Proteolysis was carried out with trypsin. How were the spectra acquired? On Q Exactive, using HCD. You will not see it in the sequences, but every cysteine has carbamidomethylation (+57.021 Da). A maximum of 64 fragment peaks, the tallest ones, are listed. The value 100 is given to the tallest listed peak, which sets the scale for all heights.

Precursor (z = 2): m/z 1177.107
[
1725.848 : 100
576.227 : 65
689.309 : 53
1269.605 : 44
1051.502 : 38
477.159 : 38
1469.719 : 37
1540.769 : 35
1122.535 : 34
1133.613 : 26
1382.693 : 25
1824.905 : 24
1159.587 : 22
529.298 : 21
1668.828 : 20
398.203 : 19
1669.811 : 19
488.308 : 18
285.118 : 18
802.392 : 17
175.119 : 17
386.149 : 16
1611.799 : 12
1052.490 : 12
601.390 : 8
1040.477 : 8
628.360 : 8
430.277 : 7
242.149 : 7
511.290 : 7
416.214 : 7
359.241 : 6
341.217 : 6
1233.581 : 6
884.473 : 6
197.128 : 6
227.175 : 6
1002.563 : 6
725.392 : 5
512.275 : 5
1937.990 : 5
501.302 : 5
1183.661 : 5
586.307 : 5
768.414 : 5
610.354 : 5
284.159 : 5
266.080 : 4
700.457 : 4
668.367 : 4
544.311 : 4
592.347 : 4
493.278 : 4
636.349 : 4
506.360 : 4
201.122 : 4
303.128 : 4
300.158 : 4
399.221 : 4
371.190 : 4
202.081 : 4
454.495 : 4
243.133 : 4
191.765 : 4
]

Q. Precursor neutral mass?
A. Neutral mass = 2 × (m/z − 1.00728) = 2352.199 Da.

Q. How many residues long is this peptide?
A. Its length is 24 residues.

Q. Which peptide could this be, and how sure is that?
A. NSTLLVGGAASLFAGTTCAMAAIR
How sure: confident

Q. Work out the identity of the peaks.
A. 175.119 y1, 201.122 int. SL, 202.081 b2, 227.175 int. LL, 285.118 b3-18, 303.128 b3, 359.241 y3, 398.203 b4-18, 416.214 b4, 430.277 y4, 501.302 a5, 511.290 b5-18, 512.275 b5-17, 529.298 b5, 610.354 b6-18, 628.360 b6, 668.367 b7-17, 725.392 b8-17, 884.473 b10, 1051.502 y10, 1122.535 y11, 1269.605 y12, 1382.693 y13, 1469.719 y14, 1540.769 y15, 1611.799 y16, 1668.828 y17, 1725.848 y18, 1824.905 y19, 1937.990 y20

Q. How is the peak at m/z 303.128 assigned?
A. The peak at m/z 303.128 is assigned to b3, which represents the first 3 residues (NST), charge 1+.

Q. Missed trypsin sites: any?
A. No.

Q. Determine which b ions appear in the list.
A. b2, b3, b4, b5, b6 and b10.